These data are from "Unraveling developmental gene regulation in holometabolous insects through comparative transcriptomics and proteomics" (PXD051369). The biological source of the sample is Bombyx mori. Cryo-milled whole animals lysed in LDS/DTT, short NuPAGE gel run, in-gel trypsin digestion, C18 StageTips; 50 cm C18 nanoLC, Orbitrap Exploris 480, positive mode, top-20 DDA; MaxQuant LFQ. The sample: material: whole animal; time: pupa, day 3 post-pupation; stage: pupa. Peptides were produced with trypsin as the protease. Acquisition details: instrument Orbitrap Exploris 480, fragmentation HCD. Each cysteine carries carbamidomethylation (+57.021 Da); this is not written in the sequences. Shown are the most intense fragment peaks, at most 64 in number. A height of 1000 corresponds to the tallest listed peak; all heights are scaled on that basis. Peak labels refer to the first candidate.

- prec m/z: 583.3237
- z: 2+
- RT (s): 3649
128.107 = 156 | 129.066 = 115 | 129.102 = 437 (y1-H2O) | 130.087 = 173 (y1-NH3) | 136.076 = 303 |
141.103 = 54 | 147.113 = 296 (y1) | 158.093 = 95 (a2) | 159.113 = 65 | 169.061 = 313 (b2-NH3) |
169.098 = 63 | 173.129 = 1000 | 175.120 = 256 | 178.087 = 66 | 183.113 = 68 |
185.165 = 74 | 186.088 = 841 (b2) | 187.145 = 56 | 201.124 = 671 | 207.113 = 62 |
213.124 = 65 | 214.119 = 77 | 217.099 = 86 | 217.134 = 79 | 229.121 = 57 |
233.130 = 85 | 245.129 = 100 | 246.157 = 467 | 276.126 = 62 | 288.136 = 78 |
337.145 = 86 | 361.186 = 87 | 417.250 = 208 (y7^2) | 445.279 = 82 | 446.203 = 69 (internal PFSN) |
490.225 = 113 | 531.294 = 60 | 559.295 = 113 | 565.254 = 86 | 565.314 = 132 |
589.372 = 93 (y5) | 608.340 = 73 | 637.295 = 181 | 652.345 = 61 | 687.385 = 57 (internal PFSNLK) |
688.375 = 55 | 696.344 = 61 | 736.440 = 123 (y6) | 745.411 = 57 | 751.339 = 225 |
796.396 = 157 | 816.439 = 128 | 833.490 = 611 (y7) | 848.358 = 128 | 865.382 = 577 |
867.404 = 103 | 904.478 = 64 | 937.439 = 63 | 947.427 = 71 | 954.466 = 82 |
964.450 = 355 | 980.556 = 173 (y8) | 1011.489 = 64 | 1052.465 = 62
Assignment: GQFPFSNLKK
Conf.: near certain
Also possible: -
PTMs: none | Chemical formula: C55H84N14O14 | Mass error: +3.2 ppm | Intensity explained: 32% | Cleavages seen: 5 of 9 | From protein: Serpin-5 (692688, Q6Q2D5) | Residues: 216-225 | Neutral mass: 1164.633 Da | Residues the ladder does not order: G1-Q2, S6-K9
Probably mixed in: SLVNNFEDAR/2 at m/z 582.79, with y1 175.12, b2 201.12, y2 246.16, y3 361.19, y4 490.23, y5 637.30, y6 751.34, y7 865.38, y8 964.45